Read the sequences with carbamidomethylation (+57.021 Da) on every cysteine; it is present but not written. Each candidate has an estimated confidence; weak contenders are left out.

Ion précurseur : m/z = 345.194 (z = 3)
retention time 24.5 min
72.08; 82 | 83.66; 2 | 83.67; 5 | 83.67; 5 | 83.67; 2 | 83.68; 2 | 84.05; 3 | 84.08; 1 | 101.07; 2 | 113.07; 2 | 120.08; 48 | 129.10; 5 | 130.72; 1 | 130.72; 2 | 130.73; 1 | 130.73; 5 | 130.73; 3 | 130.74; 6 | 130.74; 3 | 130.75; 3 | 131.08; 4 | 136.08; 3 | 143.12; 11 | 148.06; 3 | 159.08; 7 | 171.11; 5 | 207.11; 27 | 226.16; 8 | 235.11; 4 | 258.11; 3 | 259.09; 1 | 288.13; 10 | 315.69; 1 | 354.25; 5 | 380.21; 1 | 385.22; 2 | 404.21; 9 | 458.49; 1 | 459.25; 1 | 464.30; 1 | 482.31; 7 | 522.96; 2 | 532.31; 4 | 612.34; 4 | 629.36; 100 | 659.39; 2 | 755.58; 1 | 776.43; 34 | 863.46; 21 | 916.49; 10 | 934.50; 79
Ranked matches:
#1 VASFPKKQE	firm, 99%
PTMs: none | Elemental formula: C47H76N12O14 | Calculated mass: 1032.5604 Da | Cleavages seen: 7 of 8 | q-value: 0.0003 | From protein: Cytochrome c oxidase subunit 7A2, mitochondrial (COX7A2, P14406) | Location: 75-83 | Protein's organism: Homo sapiens
Matched peaks: imm V 72.08 | imm E-H2O 84.05 | imm K-NH3 84.08 | imm Q 101.07 | imm F 120.08 | int. AS-CO 131.08 | a2 143.12 | y1 148.06 | int. AS 159.08 | b2 171.11 | int. SF-CO 207.11 | int. PK 226.16 | int. SF 235.11 | y2-H2O 258.11 | y2-NH3 259.09 | b6 2+ 315.69 | int. PKK 354.25 | y6-NH3 2+ 380.21 | y3 404.21 | int. PKKQ 482.31 | y4 532.31 | y5-NH3 612.34 | y5 629.36 | y6 776.43 | y7 863.46 | y8-H2O 916.49 | y8 934.50

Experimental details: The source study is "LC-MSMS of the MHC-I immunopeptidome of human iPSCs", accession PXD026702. The biological source of the sample is Homo sapiens. The study profiles MHC class I-presented peptides of human induced pluripotent stem cells to find pluripotency-associated peptides that could serve as shared tumor-specific antigens. Three iPSC lines were analysed either untreated or after interferon gamma treatment to raise MHC-I levels, each in two technical injections. Digestion protocol: none (no protease). Instrument for these spectra: Q Exactive HF.